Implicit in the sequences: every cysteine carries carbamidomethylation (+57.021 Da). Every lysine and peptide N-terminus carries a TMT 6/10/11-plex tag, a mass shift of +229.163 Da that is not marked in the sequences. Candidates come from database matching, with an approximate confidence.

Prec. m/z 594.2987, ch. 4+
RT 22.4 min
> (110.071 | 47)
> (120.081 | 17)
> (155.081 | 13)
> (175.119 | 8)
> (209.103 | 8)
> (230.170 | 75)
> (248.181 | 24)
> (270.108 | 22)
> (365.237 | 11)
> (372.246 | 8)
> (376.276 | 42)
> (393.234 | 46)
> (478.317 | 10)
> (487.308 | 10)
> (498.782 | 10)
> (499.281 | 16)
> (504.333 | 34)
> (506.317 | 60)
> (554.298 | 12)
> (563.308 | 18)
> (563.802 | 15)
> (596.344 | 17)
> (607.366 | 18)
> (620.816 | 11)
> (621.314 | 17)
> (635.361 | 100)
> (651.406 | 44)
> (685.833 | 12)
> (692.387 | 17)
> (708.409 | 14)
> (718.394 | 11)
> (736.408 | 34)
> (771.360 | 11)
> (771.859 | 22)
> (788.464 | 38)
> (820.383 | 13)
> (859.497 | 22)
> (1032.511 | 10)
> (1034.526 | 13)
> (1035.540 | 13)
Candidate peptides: {"YLETPGDEN[Deamidated]EHAHFQK": 0.98}
PTMs: deamidation on N9 | Molecular formula: C100[13C]8H158N24[15N]2O34 | Theoretical neutral mass: 2373.1643 Da | Explained intensity: 80% | Bond coverage: 13 of 15 | From protein: Amyloid-beta precursor protein (APP, P05067) | Organism: Homo sapiens | Observed mass: 2373.166 Da
Marked peaks: 110.07 (imm(H)), 120.08 (imm(F)), 155.08 (PG internal), 209.10 (HA internal), 230.17 (cleaved tag), 270.11 (PGD internal), 365.24 (a1), 376.28 (y1), 393.23 (b1), 478.32 (a2), 487.31 (y2-NH3), 498.78 (y6^2), 504.33 (y2), 506.32 (b2), 554.30 (y7-H2O^2), 563.31 (y7^2), 607.37 (a3), 620.82 (y8^2), 621.31 (y8^2 M+1), 635.36 (b3), 651.41 (y3), 708.41 (a4), 718.39 (b4-H2O), 736.41 (b4), 771.36 (y11^2), 788.46 (y4), 859.50 (y5)

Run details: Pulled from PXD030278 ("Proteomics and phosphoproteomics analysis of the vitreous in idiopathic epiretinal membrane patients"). The sample was prepared from Homo sapiens. Sample details: material: vitreous humor. Peptides were produced with trypsin as the protease. Measured on Orbitrap Exploris 480 (HCD).